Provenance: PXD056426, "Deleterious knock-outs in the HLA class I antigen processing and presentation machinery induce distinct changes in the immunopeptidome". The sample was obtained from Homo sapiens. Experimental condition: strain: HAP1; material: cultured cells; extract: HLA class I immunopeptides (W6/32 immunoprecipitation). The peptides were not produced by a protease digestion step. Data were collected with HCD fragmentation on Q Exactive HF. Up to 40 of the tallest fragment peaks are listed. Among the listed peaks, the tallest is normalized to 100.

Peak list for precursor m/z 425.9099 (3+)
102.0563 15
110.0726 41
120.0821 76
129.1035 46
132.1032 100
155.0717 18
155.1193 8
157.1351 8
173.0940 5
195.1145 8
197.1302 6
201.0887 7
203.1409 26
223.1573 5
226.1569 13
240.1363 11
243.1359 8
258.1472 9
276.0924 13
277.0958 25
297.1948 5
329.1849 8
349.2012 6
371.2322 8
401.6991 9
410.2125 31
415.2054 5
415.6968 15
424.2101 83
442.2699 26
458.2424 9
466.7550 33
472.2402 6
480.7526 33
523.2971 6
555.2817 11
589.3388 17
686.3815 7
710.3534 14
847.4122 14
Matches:
  KESDHIHIIAL 99%
Formula: C57H94N16O17
Calculated monoisotopic mass: 1274.6983 Da
Explained intensity: 48%
Bonds covered: 7 of 10
Taxon: Homo sapiens
Observed mass: 1274.708 Da
Stretches of unproven order: K1-E2, D4-I6
Marked peaks: y1 at 132.1032, y2 at 203.1409, b2 at 258.1472, b3++ at 173.0940, b6 at 710.3534, b7 at 847.4122, b7++ at 424.2101, b8++ at 480.7526, b2-H2O at 240.1363, b7-H2O++ at 415.2054, b7-NH3++ at 415.6968, b8-NH3++ at 472.2402, imm. E at 102.0563, imm. H at 110.0726